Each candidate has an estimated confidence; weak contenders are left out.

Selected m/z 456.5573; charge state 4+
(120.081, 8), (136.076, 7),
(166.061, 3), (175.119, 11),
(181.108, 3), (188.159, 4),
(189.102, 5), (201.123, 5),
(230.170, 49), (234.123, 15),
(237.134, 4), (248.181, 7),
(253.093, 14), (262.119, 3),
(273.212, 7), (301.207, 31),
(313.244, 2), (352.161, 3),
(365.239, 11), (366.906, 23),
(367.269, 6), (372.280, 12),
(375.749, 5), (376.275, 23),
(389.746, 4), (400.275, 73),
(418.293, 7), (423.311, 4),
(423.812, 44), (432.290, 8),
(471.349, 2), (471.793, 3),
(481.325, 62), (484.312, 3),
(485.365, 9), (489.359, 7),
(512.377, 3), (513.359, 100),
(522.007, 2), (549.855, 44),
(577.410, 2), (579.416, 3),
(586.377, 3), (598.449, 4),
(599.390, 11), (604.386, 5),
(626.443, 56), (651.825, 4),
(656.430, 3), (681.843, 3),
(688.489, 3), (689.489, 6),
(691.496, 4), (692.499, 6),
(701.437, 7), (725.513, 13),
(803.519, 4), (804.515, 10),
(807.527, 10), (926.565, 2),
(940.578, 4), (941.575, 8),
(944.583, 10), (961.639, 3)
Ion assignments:
- 376.275: y1 +K(+229.16)
- 367.269: y2 2+ +K(+229.16)
- 423.812: y3 2+ +I
- 961.639: y4 +D
- 481.325: y4 2+
- 549.855: y5 2+ +H
- 366.906: y5 3+
- 599.390: y6 2+ +V
- 301.207: b1 +(+229.16)-A
- 400.275: b2 +V
- 513.359: b3 +I
- 626.443: b4 +L
- 725.513: b5 +V
- 273.212: a1
- 372.280: a2
- 485.365: a3
- 598.449: a4
- 237.134: int. VH
- 253.093: int. HD
- 352.161: int. VHD
- 471.349: int. IK(+229.16)
- 586.377: int. DIK(+229.16)
- 230.170: intact tag
Peptide call: (+229.16)-AVILVHDIK(+229.16)K(+229.16)
P(correct): 0.99
Elemental formula: C77[13C]12H154N17[15N]3O19; Precursor mass error: -0.6 ppm; Cleavages seen: 9 of 9; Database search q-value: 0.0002; Protein match: Activating signal cointegrator 1 complex subunit 3 (ASCC3, Q8N3C0)

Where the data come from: Taxon: Homo sapiens. Recorded for this sample: material: lung tissue; clinical group: never-smoker lung adenocarcinoma without EGFR or ALK alteration; extract: tryptic peptides, high-pH reversed-phase fraction, global proteome; fraction: 1. The proteins had been digested by trypsin. Run on Q Exactive, fragmented with HCD.